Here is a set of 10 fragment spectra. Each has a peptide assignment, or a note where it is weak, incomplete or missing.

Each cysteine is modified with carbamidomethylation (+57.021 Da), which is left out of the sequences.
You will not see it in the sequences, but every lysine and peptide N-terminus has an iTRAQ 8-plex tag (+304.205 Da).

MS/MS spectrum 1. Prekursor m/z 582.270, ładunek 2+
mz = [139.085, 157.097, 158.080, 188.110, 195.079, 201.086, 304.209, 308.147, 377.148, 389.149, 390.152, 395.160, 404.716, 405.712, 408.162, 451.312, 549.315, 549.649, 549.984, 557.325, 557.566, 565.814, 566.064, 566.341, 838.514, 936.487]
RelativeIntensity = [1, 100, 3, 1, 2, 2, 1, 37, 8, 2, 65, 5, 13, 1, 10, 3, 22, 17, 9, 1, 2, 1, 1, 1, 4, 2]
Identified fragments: no ion series assigned
Proposed peptide: none found

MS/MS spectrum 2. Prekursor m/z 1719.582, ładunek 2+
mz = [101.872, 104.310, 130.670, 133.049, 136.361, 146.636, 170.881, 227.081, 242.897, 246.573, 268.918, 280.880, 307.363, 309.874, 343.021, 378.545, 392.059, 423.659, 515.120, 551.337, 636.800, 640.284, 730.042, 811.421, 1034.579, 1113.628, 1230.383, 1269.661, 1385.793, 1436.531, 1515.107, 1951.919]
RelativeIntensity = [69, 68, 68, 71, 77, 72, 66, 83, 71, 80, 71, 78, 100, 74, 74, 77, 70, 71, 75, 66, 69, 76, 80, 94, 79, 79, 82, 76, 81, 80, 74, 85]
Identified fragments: no ion series assigned
Proposed peptide: no reliable match

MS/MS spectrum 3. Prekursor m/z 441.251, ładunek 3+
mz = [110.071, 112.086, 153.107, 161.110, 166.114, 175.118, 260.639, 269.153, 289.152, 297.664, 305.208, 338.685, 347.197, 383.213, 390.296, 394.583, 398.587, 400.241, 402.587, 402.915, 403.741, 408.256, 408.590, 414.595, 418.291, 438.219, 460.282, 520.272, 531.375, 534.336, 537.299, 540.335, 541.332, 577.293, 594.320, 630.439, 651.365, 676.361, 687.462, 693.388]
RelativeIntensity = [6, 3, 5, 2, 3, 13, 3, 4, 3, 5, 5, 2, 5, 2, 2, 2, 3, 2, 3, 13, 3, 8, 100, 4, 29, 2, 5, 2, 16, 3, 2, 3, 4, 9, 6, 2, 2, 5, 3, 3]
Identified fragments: y1+ +R 175.118, y2++ +R 166.114, b1+ +L 418.291, b2+ +I 531.375, b3+ +V 630.439, b4+ +G 687.462, y3-H3PO4+ 400.241, y4-H3PO4+ 537.299, y4-H3PO4++ 269.153, y5-H3PO4+ 594.320, y5-H3PO4++ 297.664, y6-H3PO4+ 693.388, y6-H3PO4++ 347.197, y7-H3PO4++ 403.741, a1+ 390.296, parent-H3PO4+++ 408.590, Imm-H 110.071, Imm-R-NH3 112.086, tag ion 305.208
Proposed peptide: LIVGHS[Phospho]RR
P(correct): 95%

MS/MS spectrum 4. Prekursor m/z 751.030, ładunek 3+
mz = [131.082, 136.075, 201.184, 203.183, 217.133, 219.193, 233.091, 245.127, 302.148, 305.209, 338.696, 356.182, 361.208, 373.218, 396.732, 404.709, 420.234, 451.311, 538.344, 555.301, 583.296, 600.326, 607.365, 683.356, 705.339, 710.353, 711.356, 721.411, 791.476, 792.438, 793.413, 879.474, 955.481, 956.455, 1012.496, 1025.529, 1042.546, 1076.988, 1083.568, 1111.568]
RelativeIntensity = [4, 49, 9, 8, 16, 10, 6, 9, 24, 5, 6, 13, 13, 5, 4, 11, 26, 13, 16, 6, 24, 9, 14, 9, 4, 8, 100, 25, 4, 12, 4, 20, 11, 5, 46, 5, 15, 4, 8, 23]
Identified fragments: y1+ +K 451.311, y2+ +S 538.344, y3+ +S[Phospho] 705.339, b1+ +D 420.234, b2+ +Y 583.296, b3+ +Q 711.356, b5+ +PF 955.481, b6+ +G 1012.496, b7+ +V 1111.568, y3-H3PO4+ 607.365, y4-H3PO4+ 721.411, y4-H3PO4++ 361.208, y5-H3PO4+ 792.438, y5-H3PO4++ 396.732, y6-H3PO4+ 879.474, y7-H3PO4+ 1042.546, a2+ 555.301, a3+ 683.356, a7+ 1083.568, PF-CO internal 217.133, PF internal 245.127, PFG internal 302.148, Imm-Y 136.075, tag ion 305.209
Proposed peptide: DYQPFGVYSANS[Phospho]SK
P(correct): 98%

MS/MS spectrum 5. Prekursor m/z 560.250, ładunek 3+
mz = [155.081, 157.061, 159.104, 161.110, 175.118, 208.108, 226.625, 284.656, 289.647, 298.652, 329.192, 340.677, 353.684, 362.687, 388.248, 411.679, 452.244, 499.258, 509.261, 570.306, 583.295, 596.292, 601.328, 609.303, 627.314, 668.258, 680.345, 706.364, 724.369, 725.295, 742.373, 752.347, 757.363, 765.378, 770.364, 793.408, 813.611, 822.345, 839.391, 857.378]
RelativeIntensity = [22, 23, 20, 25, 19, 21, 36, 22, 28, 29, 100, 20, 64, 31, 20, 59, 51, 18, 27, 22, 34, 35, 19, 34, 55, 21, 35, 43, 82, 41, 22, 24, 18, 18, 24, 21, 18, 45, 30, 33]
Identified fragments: y1+ +R 175.118, y3+ +PG 329.192, y7+ 725.295, y8+ +P 822.345, y8++ 411.679, b1+ +M[Oxidation] 452.244, b2+ +G 509.261, b3+ +S 596.292, b5+ +SS 770.364, b6+ +S 857.378, y5-H3PO4+ 499.258, y6-H3PO4+ 570.306, y7-H3PO4+ 627.314, y8-H3PO4+ 724.369, y8-H3PO4++ 362.687, b5-CH4SO+ 706.364, b5-H2O+ 752.347, b6-H2O+ 839.391, PG internal 155.081
Proposed peptide: M[Oxidation]GSSSSPGATS[Phospho]PGR
P(correct): 95%
Alternative assignments: M[Oxidation]GSSSSPGAT[Phospho]SPGR (5%)
Positional isomers that this scan does not fully resolve.

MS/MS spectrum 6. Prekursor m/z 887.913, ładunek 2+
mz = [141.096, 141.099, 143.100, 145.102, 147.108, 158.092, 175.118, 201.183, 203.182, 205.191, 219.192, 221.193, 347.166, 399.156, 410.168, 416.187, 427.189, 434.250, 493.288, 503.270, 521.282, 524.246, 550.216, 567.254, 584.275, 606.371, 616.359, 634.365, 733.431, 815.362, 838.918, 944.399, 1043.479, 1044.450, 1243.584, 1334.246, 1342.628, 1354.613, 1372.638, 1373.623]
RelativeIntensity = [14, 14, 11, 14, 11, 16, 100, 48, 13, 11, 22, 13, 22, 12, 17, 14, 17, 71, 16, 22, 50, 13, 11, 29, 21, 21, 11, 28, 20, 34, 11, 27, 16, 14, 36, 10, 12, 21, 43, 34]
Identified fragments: y1+ +R 175.118, y3+ +GD 347.166, b1+ +E 434.250, b2+ +S 521.282, b3+ +L 634.365, b4+ +V 733.431, y1-NH3+ 158.092, y4-H3PO4+ 416.187, y6-H3PO4+ 584.275, y9-H3PO4+ 815.362, y10-H3PO4+ 944.399, y13-H3PO4+ 1243.584, b2-H2O+ 503.270, b3-H2O+ 616.359, a2+ 493.288, a3+ 606.371, parent-H3PO4++ 838.918
Proposed peptide: ESLVEGSSPAS[Phospho]GDR
P(correct): 95%

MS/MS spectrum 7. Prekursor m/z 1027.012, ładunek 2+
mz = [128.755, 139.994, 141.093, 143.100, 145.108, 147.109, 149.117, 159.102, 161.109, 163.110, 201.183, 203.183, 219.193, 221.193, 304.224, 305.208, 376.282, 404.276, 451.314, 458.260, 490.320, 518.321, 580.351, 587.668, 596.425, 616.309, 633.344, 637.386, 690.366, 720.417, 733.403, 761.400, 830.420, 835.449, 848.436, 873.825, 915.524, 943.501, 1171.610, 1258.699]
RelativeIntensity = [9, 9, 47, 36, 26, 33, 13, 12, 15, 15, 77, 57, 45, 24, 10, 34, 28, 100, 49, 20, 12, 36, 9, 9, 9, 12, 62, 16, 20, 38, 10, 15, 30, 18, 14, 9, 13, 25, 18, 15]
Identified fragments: y1+ +K 451.314, y2+ +E 580.351, y3+ +G 637.386, b1+ +V 404.276, b2+ +N 518.321, b3+ +D 633.344, b4+ +G 690.366, b5+ +A 761.400, y4-CH4SO+ 720.417, b3-NH3+ 616.309, b6-H3PO4+ 830.420, b7-H3PO4+ 943.501, b9-H3PO4+ 1171.610, a1+ 376.282, a2+ 490.320, a5+ 733.403, tag ion 305.208
Proposed peptide: VNDGAS[Phospho]LLDM[Oxidation]GEK
P(correct): 99%

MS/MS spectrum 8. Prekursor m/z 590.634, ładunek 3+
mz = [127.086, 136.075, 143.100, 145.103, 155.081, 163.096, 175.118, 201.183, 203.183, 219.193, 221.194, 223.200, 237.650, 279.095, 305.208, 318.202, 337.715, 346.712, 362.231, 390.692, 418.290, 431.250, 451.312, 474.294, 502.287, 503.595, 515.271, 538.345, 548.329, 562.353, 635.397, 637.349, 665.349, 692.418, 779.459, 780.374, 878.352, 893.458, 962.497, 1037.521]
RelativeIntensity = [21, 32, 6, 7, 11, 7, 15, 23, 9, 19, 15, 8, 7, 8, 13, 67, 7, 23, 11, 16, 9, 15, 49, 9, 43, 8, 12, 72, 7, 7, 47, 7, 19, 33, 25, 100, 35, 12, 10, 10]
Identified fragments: y1+ +K 451.312, y2+ +S 538.345, y3+ +P 635.397, y3++ 318.202, y4+ +G 692.418, y4++ 346.712, b1+ +G 362.231, b5+ 878.352, b2-H3PO4+ 431.250, b3-H3PO4+ 502.287, b4-H3PO4+ 665.349, b5-H3PO4+ 780.374, b6-H3PO4+ 893.458, GP-CO internal 127.086, GP internal 155.081, YD internal 279.095, Imm-Y 136.075, tag ion 305.208
Proposed peptide: GS[Phospho]AYDLSGPSK
P(correct): 99%

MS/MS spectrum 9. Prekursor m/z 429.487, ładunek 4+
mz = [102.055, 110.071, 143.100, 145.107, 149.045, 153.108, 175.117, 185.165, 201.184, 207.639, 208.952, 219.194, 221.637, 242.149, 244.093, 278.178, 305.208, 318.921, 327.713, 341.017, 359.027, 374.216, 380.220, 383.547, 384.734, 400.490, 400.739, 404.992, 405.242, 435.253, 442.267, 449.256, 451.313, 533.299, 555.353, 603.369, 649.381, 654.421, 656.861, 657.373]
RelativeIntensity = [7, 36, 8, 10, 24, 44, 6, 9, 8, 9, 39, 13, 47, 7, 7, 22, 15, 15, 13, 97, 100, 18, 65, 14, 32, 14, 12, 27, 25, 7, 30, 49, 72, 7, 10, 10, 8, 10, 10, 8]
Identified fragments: y1+ +K 451.313, b1+ +H 442.267, b1++ 221.637, b2+ +L 555.353, b2++ 278.178, b3+ +V 654.421, b3++ 327.713, b4++ +N 384.734, b5++ +E 449.256, b7-H3PO4++ 533.299, parent-H3PO4++++ 404.992, Imm-E 102.055, Imm-H 110.071, tag ion 305.208, parent-H3PO4++++ isotope 405.242
Proposed peptide: HLVNEVS[Phospho]TK
P(correct): 90%
Alternative assignments: HLVNEVST[Phospho]K (5%)
Positional isomers that this scan does not fully resolve.

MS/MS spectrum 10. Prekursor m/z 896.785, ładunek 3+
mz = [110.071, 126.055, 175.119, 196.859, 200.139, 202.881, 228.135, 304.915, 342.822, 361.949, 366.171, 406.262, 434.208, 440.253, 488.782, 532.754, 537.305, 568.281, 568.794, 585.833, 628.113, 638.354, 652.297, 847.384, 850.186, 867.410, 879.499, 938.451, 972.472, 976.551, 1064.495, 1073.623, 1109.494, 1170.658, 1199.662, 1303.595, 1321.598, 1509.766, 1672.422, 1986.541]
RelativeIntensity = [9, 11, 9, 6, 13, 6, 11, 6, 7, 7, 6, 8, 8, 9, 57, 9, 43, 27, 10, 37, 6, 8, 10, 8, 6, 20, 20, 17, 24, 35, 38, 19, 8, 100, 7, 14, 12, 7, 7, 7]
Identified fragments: y1+ +R 175.119, y9+ 879.499, y9++ 440.253, y10+ +P 976.551, y10++ 488.782, y11+ +P 1073.623, y12+ +P 1170.658, y12++ 585.833, b1+ +T 406.262, b2+ +M 537.305, b3+ +T 638.354, b5+ +ND 867.410, b6+ +A 938.451, b8-H3PO4+ 1064.495
Proposed peptide: TMTNDAGS[Phospho]VASVPPPPVISGGPPR
P(correct): 85%
Alternative assignments: something unlisted (15%)

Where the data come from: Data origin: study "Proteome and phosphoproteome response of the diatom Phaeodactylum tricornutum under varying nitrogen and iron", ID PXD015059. Organism: Phaeodactylum tricornutum. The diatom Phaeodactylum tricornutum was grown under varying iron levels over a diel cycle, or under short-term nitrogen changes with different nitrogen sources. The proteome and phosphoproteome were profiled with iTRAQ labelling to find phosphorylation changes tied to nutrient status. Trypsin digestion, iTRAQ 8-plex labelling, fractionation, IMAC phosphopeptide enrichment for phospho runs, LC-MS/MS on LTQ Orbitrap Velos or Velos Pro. Digestion: trypsin. Acquired on LTQ Orbitrap Velos.